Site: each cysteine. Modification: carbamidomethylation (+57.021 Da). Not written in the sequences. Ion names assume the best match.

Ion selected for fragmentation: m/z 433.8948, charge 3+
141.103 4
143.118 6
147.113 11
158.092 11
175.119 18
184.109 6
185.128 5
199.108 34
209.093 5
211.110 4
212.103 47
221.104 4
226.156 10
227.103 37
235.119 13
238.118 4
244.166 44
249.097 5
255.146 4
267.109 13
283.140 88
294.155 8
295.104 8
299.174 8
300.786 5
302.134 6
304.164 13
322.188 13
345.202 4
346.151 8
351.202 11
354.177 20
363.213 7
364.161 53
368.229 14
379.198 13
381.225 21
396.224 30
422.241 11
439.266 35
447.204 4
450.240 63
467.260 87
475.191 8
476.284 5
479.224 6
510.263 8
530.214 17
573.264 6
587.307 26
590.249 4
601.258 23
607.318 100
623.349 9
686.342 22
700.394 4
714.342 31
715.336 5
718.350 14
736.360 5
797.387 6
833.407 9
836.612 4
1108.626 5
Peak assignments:
y1 147.11
y2 244.17
y3 381.23
y4 510.26
y5 607.32
y5 2+ 304.16
y6 736.36
y7 833.41
b2 212.10
b3 283.14
b4 396.22
b5 467.26
y2-H2O 226.16
y3-H2O 363.21
y6-H2O 718.35
b4-NH3 379.20
a2 184.11
a3 255.15
a4 368.23
a5 439.27
internal AL 185.13
internal PE-CO 199.11
internal PE-H2O 209.09
internal PE 227.10
internal HP 235.12
internal EH-H2O 249.10
internal EH 267.11
internal NAL 299.17
internal PEH-H2O 346.15
internal PEH 364.16
Leading candidate: PNALAPEPEHPK (prob. 99%)
Molecular formula: C58H90N16O18; Theoretical neutral mass: 1298.6619 Da; Precursor mass error: +0.5 ppm; Cleavages seen: 10 of 11; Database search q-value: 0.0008; Observed mass: 1298.663 Da; Termini: one end was not made by the enzyme; Stretches of unproven order: P1-N2

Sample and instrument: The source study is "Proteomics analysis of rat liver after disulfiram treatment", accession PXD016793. The sample was sourced from Rattus norvegicus. Recorded for this sample: strain: Sprague-Dawley; material: liver; treatment: disulfiram; dose: 100 mg/kg body weight; medium: standard diet; time: 12 weeks. Digest: trypsin. The measurements used Q Exactive as the mass spectrometer and HCD for fragmentation.